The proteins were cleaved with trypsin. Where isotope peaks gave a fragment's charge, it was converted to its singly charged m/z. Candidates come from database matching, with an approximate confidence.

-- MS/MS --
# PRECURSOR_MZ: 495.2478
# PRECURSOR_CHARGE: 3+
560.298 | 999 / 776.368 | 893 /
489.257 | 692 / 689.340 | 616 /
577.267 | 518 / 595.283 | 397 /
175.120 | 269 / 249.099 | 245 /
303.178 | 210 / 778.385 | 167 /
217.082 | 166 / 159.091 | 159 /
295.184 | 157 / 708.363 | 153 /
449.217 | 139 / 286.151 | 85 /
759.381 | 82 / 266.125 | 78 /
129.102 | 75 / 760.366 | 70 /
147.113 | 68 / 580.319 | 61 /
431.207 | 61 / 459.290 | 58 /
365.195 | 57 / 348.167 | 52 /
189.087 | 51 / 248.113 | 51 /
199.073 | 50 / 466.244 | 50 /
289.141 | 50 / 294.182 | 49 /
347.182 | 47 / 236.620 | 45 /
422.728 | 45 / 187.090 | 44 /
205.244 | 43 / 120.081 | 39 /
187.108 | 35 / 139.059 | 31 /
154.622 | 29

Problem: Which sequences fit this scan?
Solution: {"QHVTEISEAWQR": "secure"}

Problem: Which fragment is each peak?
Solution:
560.298  y4
776.368  y6
489.257  y3
689.340  y5
577.267  b5-H2O
595.283  b5
175.120  y1
249.099  b2-NH3
303.178  y2
778.385  b7-NH3
217.082  int(SE)
159.091  immonium W
708.363  b6
449.217  b4-NH3
286.151  y2-NH3
266.125  b2
365.195  b3
348.167  b3-NH3
189.087  int(SE-CO)
248.113  b2-H2O
199.073  int(SE-H2O)
466.244  b4
289.141  b5-H2O^2
347.182  b3-H2O
236.620  y3-NH3^2

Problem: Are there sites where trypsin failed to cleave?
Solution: Missed cleavages: none.